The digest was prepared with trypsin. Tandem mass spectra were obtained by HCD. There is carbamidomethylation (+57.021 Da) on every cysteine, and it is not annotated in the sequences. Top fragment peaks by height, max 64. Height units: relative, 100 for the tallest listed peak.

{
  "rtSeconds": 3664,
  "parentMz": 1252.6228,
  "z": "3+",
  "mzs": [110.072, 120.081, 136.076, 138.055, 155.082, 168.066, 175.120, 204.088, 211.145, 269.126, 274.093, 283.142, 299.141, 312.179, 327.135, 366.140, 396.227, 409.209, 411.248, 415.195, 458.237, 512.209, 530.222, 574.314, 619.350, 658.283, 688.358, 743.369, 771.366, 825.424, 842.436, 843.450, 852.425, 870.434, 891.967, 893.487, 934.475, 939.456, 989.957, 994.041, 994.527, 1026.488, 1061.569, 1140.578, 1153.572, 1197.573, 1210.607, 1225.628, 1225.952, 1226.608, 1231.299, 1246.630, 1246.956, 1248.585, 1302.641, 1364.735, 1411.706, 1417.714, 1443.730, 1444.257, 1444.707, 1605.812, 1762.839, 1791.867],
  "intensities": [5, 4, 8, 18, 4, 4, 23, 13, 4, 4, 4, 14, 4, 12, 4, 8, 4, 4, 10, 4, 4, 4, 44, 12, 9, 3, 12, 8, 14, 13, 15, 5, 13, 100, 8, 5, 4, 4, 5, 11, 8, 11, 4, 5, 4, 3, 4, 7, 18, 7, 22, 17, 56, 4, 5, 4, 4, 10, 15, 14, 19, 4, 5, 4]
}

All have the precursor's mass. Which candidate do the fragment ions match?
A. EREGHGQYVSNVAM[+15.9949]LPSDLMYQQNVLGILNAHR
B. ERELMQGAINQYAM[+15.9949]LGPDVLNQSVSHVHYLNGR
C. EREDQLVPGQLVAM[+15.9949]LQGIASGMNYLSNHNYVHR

Choose C, EREDQLVPGQLVAM[+15.9949]LQGIASGMNYLSNHNYVHR. How many b and y ions match? 3 for A, 3 for B and 17 for C.

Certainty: strong, 85%
Other contenders: EREDQLVPGQLVAMLQGIASGM[+15.9949]NYLSNHNYVHR, very weak, 10%
Labelled peaks (best match): 175.120 = y1; 312.179 = y2; 411.248 = y3; 574.314 = y4; 688.358 = y5; 825.424 = y6; 939.456 = y7; 1026.488 = y8; 1302.641 = y10; 1762.839 = y15; 1443.730 = y26++; 415.195 = b3; 530.222 = b4; 658.283 = b5; 771.366 = b6; 870.434 = b7; 1364.735 = b12; 269.126 = b2-NH3; 512.209 = b4-H2O; 852.425 = b7-H2O; 743.369 = a6; 842.436 = a7; 1246.630 = precursor-H2O+++; 1246.956 = precursor-NH3+++; 155.082 = int PG; 283.142 = int PGQ; 396.227 = int PGQL; 110.072 = immonium H; 136.076 = immonium Y